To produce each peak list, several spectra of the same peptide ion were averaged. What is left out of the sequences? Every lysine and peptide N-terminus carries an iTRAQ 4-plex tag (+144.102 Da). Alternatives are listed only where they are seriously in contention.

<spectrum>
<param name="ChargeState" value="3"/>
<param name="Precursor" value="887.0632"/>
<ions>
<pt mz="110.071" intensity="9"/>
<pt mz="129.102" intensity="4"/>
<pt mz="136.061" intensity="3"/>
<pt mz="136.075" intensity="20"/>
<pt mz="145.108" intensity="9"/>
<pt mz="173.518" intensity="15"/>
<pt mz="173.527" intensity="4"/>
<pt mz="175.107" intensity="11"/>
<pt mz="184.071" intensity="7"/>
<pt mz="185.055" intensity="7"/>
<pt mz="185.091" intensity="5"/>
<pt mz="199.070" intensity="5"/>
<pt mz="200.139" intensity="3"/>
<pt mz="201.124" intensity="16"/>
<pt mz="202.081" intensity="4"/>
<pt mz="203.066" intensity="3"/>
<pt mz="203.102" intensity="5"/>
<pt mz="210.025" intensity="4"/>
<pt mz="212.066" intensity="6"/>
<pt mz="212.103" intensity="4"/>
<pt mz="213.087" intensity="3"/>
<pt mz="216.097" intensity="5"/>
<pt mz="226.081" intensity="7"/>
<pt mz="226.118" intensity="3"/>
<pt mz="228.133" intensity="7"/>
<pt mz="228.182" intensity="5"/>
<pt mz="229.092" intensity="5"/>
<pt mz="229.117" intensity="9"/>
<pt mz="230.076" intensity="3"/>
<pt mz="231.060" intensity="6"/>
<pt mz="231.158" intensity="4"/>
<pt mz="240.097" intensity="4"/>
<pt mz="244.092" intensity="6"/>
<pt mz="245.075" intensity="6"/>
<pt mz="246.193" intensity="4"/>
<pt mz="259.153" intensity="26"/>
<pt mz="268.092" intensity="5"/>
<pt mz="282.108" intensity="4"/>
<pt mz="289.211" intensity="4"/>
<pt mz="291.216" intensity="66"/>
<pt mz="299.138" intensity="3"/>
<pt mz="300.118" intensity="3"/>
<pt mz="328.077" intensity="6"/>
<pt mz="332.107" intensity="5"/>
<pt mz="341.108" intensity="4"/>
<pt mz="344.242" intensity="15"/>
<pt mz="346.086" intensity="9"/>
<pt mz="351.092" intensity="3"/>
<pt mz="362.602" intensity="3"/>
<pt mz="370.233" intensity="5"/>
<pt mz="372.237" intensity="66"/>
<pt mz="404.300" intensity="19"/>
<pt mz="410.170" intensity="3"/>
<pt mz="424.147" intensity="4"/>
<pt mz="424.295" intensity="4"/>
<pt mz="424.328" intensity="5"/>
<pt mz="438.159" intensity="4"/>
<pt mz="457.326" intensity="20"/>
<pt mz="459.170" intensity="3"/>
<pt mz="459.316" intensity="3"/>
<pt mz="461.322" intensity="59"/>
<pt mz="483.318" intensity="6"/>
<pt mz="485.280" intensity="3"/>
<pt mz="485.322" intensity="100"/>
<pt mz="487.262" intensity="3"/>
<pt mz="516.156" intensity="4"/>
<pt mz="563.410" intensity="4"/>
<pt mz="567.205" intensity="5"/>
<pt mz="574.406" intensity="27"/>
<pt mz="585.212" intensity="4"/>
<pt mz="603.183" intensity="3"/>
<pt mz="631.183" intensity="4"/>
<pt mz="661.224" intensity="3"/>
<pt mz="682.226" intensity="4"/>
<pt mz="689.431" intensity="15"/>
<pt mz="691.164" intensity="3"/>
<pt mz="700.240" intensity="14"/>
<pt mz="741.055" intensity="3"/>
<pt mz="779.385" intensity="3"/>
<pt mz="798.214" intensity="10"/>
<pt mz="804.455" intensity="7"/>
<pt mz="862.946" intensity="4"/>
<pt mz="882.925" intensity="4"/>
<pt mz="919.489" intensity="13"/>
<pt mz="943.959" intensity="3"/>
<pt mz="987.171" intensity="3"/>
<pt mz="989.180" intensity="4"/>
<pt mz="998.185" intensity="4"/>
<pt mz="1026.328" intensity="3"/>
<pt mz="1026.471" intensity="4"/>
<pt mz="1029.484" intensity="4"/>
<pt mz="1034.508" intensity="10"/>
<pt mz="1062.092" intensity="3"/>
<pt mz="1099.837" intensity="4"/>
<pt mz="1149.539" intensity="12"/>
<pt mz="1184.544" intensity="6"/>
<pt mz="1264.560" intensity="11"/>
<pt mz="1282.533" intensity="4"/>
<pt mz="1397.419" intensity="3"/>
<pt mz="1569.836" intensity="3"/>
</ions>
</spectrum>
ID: NILPS[Phospho]DSSEDLDDDDDDLGLK
Estimated confidence: about even, 50%
Other possibilities: NILPSDS[Phospho]SEDLDDDDDDLGLK [less likely, 30%]; NILPSDSS[Phospho]EDLDDDDDDLGLK [less likely, 15%]
Ions assigned (best match):
ion	m/z
b3	485.322
y1	291.216
b2	372.237
y3	461.322
y4	574.406
b1	259.153
a3	457.326
y2	404.300
internal DL-28	201.124
a2	344.242
y5	689.431
y7	919.489
y9	1149.539
y10	1264.560
y8	1034.508
internal DDD	346.086
tag ion	145.108
internal DL	229.117
y6	804.455
internal DS-18	185.055
b10-98	1184.544
internal DD	231.060
internal ED	245.075
internal SED	332.107
b10	1282.533
internal DLDD	459.170
internal DS	203.066

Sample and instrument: Source species: Plasmodium falciparum. These are HCD spectra.